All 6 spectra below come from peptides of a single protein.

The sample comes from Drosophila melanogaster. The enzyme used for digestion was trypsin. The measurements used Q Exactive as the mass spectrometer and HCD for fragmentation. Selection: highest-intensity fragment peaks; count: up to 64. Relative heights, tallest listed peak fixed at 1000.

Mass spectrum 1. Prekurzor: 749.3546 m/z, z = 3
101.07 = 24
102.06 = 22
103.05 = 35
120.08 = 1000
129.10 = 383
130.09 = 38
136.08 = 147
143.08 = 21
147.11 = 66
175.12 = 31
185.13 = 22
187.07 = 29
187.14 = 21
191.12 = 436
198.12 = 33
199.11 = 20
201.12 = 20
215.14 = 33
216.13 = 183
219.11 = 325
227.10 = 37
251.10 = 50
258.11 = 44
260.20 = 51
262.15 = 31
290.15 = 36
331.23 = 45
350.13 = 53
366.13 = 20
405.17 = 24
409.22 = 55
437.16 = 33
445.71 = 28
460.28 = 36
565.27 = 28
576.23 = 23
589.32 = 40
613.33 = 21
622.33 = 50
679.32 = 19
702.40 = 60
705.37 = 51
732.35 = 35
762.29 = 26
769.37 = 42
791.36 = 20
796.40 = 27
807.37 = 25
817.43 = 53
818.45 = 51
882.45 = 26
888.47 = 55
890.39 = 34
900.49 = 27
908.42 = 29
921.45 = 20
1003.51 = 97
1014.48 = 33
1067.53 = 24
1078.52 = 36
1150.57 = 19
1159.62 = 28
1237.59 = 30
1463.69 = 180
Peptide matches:
* FAADYSKPESFDADLEEALK, probability 0.99
What each peak is: y1 at 147.11, y2 at 260.20, y3 at 331.23, y4 at 460.28, y5 at 589.32, y6 at 702.40, y7 at 817.43, y7++ at 409.22, y8 at 888.47, y10 at 1150.57, y11 at 1237.59, y13 at 1463.69, y13++ at 732.35, y14++ at 796.40, y16++ at 921.45, y18++ at 1014.48, b2 at 219.11, b3 at 290.15, b4 at 405.17, y1-H2O at 129.10, y1-NH3 at 130.09, a2 at 191.12, internal AA at 143.08, internal AL at 185.13, internal AD at 187.07, internal SK-H2O at 198.12, internal PE-CO at 199.11, internal SK at 216.13, internal PE at 227.10, internal YS at 251.10, internal AAD at 258.11, internal ADY at 350.13, internal DYS at 366.13, internal PESFD at 576.23, imm. E at 102.06, imm. F at 120.08, imm. Y at 136.08

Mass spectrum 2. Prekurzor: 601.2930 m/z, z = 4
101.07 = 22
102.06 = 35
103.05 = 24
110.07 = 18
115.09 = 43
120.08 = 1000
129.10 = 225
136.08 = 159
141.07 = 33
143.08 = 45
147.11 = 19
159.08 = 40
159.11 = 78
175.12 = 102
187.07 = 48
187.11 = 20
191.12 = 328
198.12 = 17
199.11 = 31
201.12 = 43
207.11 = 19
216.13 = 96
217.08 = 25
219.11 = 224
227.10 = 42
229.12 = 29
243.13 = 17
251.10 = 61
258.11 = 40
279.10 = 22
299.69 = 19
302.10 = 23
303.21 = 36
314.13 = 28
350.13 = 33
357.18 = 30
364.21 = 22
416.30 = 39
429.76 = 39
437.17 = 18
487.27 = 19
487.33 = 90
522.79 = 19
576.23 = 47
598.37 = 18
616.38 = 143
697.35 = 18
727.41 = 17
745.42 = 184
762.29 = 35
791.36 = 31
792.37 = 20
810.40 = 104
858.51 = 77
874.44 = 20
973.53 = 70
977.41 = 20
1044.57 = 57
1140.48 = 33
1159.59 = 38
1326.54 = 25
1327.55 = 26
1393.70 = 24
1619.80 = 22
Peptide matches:
* FAADYSKPESFDADLEEALKR, probability 0.99
What each peak is: y1 at 175.12, y2 at 303.21, y3 at 416.30, y4 at 487.33, y5 at 616.38, y6 at 745.42, y7 at 858.51, y7++ at 429.76, y8 at 973.53, y8++ at 487.27, y9 at 1044.57, y9++ at 522.79, y10 at 1159.59, y12 at 1393.70, y12++ at 697.35, y14 at 1619.80, y14++ at 810.40, y15++ at 874.44, b2 at 219.11, y5-H2O at 598.37, y5-H2O++ at 299.69, y6-H2O at 727.41, y6-H2O++ at 364.21, a2 at 191.12, internal AA-CO at 115.09, internal AA at 143.08, internal AD-CO at 159.08, internal AD at 187.07, internal SK-H2O at 198.12, internal PE-CO at 199.11, internal DL-CO at 201.12, internal SK at 216.13, internal ES at 217.08, internal PE at 227.10, internal DL at 229.12, internal LE at 243.13, internal YS at 251.10, internal AAD at 258.11, internal DY at 279.10, internal DAD at 302.10, internal PES at 314.13, internal ADY at 350.13, internal ADYS at 437.17, internal PESFD at 576.23, imm. E at 102.06, imm. F at 120.08, imm. Y at 136.08

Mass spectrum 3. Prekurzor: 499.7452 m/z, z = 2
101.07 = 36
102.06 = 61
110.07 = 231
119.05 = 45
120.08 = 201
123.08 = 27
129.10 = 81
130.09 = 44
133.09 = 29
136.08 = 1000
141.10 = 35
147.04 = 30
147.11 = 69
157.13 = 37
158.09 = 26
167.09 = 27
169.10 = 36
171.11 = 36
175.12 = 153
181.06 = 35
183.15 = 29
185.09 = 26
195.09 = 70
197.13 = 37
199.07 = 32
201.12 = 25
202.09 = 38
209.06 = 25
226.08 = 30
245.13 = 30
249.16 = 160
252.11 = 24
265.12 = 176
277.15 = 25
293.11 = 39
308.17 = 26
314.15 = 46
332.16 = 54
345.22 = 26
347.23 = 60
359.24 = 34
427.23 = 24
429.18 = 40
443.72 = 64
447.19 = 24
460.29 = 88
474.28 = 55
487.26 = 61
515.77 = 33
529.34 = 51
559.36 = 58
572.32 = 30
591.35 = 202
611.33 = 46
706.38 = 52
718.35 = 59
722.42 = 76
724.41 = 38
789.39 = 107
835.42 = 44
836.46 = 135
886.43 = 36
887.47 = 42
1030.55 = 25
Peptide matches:
* YEDPFSIK, probability 0.99
What each peak is: y1 at 147.11, y3 at 347.23, y5 at 591.35, y6 at 706.38, y7 at 835.42, b2 at 293.11, y1-H2O at 129.10, y1-NH3 at 130.09, a2 at 265.12, internal SI at 201.12, internal PF at 245.13, internal PFS-H2O at 314.15, internal PFS at 332.16, internal DPFS at 447.19, imm. E at 102.06, imm. F at 120.08, imm. Y at 136.08

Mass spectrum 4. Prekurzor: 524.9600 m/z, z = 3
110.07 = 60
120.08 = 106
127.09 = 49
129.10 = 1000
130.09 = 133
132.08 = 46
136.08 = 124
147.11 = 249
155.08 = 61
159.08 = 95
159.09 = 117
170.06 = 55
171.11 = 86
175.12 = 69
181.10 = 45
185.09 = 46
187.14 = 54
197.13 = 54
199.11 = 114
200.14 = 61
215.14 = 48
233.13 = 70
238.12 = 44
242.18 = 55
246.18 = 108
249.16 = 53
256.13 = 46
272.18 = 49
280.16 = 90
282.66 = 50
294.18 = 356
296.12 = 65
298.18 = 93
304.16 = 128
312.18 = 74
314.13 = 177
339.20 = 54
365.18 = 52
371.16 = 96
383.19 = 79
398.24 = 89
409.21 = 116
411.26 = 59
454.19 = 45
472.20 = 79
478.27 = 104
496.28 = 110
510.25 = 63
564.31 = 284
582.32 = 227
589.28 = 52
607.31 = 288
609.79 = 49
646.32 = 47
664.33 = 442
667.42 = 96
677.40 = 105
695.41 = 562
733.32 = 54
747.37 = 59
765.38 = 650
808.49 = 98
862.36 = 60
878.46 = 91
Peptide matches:
* KAPTPSLITGPTDFK, probability 0.99
What each peak is: y1 at 147.11, y2 at 294.18, y3 at 409.21, y4 at 510.25, y5 at 607.31, y5++ at 304.16, y6 at 664.33, y7 at 765.38, y7++ at 383.19, y8 at 878.46, y9++ at 496.28, b2 at 200.14, b4 at 398.24, b6 at 582.32, b7 at 695.41, b8 at 808.49, y1-H2O at 129.10, y1-NH3 at 130.09, y6-H2O at 646.32, y7-H2O at 747.37, b3-NH3 at 280.16, b5-NH3 at 478.27, b6-H2O at 564.31, b6-H2O++ at 282.66, b7-H2O at 677.40, b7-H2O++ at 339.20, internal GP-CO at 127.09, internal GP at 155.08, internal TG at 159.08, internal PT-CO at 171.11, internal PT-H2O at 181.10, internal PS at 185.09, internal IT-CO at 187.14, internal IT-H2O at 197.13, internal PT at 199.11, internal IT at 215.14, internal TGP-H2O at 238.12, internal TGP at 256.13, internal PTD-H2O at 296.12, internal PSL at 298.18, internal PTD at 314.13, internal GPTD at 371.16, internal PSLI at 411.26, imm. F at 120.08

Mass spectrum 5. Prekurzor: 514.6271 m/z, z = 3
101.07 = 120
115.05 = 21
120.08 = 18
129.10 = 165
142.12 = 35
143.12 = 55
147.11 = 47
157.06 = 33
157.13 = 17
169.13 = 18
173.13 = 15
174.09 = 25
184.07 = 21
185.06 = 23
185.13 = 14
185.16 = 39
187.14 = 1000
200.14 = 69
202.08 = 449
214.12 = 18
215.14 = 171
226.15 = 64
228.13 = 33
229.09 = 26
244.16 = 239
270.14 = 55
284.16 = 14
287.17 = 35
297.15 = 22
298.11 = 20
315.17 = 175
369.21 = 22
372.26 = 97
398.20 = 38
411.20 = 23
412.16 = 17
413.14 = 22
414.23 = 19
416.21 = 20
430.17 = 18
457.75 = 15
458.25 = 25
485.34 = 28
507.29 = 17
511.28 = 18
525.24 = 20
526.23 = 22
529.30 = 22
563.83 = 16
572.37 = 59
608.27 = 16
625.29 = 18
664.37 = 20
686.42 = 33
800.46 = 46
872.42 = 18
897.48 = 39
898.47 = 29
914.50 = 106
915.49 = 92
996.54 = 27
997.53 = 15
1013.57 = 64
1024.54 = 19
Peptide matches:
* TLSNIVNNNSIKPK, probability 0.99
What each peak is: y1 at 147.11, y2 at 244.16, y3 at 372.26, y4 at 485.34, y5 at 572.37, y6 at 686.42, y7 at 800.46, y8 at 914.50, y8++ at 457.75, y9 at 1013.57, y9++ at 507.29, y10++ at 563.83, y12++ at 664.37, b2 at 215.14, b4 at 416.21, b5 at 529.30, y1-H2O at 129.10, y2-H2O at 226.15, y8-NH3 at 897.48, y9-NH3 at 996.54, b3-H2O at 284.16, b4-H2O at 398.20, b5-H2O at 511.28, a2 at 187.14, internal SN-CO at 174.09, internal SN-H2O at 184.07, internal NI-CO at 200.14, internal SN at 202.08, internal VN at 214.12, internal NI at 228.13, internal NN at 229.09, internal LSN-H2O at 297.15, internal LSN at 315.17, internal SNIV at 414.23, internal NNNS at 430.17

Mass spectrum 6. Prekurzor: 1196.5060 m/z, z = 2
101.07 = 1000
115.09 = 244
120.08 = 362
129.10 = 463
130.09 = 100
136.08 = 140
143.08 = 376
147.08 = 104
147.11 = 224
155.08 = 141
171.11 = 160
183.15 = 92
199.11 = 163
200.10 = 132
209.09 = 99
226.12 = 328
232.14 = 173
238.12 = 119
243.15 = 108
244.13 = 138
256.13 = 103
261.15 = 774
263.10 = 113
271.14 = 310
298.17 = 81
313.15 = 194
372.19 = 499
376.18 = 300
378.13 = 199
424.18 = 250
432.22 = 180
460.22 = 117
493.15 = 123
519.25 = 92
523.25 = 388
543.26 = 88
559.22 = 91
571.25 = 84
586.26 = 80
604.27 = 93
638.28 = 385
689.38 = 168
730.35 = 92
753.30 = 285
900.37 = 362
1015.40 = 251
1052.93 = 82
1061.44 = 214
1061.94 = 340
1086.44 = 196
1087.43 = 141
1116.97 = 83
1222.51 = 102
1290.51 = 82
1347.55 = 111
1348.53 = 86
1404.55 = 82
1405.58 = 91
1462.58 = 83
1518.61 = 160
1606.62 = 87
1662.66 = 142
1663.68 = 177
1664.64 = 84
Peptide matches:
* AAQPTGGFGSGGGGGFADFDDFDNK, probability 0.99
What each peak is: y1 at 147.11, y2 at 261.15, y3 at 376.18, y4 at 523.25, y5 at 638.28, y6 at 753.30, y7 at 900.37, y8 at 1015.40, y9 at 1086.44, y11 at 1290.51, y12 at 1347.55, y13 at 1404.55, y15 at 1518.61, y17 at 1662.66, y22++ at 1061.44, b2 at 143.08, b3 at 271.14, b8 at 730.35, y1-H2O at 129.10, y1-NH3 at 130.09, y2-NH3 at 244.13, y22-NH3++ at 1052.93, y23-NH3++ at 1116.97, a2 at 115.09, a3 at 243.15, internal PT-CO at 171.11, internal PT at 199.11, internal AQ at 200.10, internal QP at 226.12, internal PTG-H2O at 238.12, internal PTG at 256.13, internal DF at 263.10, internal PTGG at 313.15, internal DFD at 378.13, internal PTGGF at 460.22, internal DFDD at 493.15, imm. Q at 101.07, imm. F at 120.08, y22++ M+1 at 1061.94, y17 M+1 at 1663.68

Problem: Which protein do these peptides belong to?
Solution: Epidermal growth factor receptor pathway substrate clone 15, isoform A (Eps-15, Q9W111).

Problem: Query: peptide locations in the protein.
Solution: AAQPTGGFGSGGGGGFADFDDFDNK (789-813), KAPTPSLITGPTDFK (967-981), YEDPFSIK (990-997), TLSNIVNNNSIKPK (1036-1049), FAADYSKPESFDADLEEALK (1228-1247), FAADYSKPESFDADLEEALKR (1228-1248).

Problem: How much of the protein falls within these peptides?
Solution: A total of 83 of 1253 residues (7%).